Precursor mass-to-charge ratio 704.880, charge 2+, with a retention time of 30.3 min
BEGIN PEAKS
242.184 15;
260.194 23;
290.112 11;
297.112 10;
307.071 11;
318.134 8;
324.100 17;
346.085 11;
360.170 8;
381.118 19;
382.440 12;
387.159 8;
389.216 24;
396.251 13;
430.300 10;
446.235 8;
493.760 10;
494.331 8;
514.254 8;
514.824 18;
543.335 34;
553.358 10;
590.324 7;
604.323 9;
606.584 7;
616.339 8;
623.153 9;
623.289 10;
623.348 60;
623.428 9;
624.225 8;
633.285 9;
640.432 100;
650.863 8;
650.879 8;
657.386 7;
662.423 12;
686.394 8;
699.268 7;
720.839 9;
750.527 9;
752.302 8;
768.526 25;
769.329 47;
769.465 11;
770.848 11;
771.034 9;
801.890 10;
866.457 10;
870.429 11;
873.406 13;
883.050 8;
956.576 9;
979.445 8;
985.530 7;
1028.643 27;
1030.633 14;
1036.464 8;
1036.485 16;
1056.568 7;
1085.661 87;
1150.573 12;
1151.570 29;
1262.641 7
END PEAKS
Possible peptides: {"YC[+57.0215]GPYKPLGILK": "very strong"}
Modifications: carbamidomethylation on C2
Bond coverage: 9 of 11
Ions assigned:
m/z 242.184: y2-H2O
m/z 260.194: y2
m/z 324.100: b2
m/z 381.118: b3
m/z 389.216: PYK internal
m/z 430.300: y4
m/z 446.235: GPYK internal
m/z 494.331: PLGIL internal
m/z 514.824: y9++
m/z 543.335: y10++
m/z 623.348: y11++
m/z 640.432: y6
m/z 752.302: b6-NH3
m/z 768.526: y7
m/z 769.329: b6
m/z 1028.643: y9
m/z 1036.485: b9
m/z 1085.661: y10
m/z 1262.641: b11

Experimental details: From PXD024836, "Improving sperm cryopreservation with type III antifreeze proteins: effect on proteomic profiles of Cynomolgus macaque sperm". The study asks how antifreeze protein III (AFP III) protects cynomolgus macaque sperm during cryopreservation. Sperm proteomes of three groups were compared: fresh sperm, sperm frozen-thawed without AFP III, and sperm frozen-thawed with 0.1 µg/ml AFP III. Experimental condition: organism: Macaca fascicularis; material: sperm. enzyme=trypsin. The spectra were recorded on timsTOF Pro.